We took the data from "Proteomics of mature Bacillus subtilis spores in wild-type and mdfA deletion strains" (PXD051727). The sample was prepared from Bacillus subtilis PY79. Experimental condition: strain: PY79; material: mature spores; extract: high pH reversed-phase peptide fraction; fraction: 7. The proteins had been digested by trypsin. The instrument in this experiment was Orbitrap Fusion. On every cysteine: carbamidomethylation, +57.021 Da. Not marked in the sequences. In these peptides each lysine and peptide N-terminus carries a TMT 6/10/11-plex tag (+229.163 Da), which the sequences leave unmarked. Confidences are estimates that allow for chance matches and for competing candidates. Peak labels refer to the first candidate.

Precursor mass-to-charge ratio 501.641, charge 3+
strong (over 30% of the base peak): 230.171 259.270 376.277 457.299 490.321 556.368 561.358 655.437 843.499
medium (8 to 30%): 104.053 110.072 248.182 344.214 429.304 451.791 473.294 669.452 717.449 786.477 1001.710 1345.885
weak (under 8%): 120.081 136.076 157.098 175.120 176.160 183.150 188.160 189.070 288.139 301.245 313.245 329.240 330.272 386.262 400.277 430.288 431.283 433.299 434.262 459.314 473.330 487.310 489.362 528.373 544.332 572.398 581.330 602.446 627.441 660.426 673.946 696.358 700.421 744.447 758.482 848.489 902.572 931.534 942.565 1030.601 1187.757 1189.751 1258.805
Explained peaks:
104.05,Imm-M
157.10,internal-GV
189.07,internal-MG
230.17,cleaved tag
288.14,internal-VMG
344.21,b1
376.28,y1
429.30,a2
457.30,b2
473.29,y2-NH3
490.32,y2
528.37,a3
544.33,y3-NH3
556.37,b3
561.36,y3
627.44,a4
655.44,b4
660.43,y4
700.42,y5-NH3
717.45,y5
758.48,a5
786.48,b5
843.50,b6
848.49,y6
942.57,b7
Possible sequences:
* NIVVMGVANK (confidence 99%)
PTMs: only the fixed ones; Theoretical neutral mass: 1501.9056 Da; Matched intensity: 70%; Backbone bonds with an ion: 9 of 9; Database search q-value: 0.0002; From protein: Enoyl-[acyl-carrier-protein] reductase [NADH] FabI (fabI, P54616); Location: 9-18; Organism: Bacillus subtilis